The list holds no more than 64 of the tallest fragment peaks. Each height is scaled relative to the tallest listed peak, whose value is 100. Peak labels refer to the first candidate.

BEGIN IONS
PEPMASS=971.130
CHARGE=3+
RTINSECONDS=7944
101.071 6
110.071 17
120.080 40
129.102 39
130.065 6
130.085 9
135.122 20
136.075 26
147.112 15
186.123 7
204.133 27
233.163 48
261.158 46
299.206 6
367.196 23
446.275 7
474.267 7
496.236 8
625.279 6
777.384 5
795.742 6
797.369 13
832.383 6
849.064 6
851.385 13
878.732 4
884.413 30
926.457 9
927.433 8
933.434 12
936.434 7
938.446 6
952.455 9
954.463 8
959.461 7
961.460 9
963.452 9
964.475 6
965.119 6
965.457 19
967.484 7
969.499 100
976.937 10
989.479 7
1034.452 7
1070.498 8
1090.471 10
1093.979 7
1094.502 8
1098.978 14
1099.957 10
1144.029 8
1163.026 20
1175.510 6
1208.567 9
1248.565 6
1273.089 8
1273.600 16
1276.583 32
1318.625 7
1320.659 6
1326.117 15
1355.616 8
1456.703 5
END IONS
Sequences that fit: no reliable match
Neutral mass: 2910.368 Da

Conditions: The sample material stems from Homo sapiens. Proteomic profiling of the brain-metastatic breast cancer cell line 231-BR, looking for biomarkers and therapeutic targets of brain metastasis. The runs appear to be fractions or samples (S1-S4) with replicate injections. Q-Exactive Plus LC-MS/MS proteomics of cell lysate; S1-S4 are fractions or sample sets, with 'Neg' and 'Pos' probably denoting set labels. Digestion: trypsin. Note that fragmentation was by HCD.